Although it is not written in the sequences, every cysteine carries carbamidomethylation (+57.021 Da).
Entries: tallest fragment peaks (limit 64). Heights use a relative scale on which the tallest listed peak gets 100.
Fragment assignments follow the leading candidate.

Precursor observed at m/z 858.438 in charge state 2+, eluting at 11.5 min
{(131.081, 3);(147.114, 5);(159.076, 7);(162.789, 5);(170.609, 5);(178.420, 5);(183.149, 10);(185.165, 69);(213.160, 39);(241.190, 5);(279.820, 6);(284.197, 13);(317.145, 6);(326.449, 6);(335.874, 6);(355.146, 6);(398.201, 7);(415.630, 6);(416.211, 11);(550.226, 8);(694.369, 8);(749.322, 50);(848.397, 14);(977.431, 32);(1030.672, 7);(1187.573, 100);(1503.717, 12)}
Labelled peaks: 147.114 y1; 550.226 y4; 749.322 y6; 848.397 y7; 977.431 y8; 1187.573 y10; 1503.717 y14; 213.160 b2; 284.197 b3; 185.165 a2; 131.081 int(AS-CO); 159.076 int(AS); 317.145 int(ASGT)
Putative IDs:
- VIASGTPLEVAQNCEK - high, 99%
Theoretical neutral mass: 1714.8560 Da | Share of listed intensity explained: 79% | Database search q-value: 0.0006 | Source protein: UvrABC system protein A (uvrA, P56474) | Residues: 906-921 | Species: Helicobacter pylori

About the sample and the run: Conditions of this sample: organism: Helicobacter pylori. enzyme=trypsin.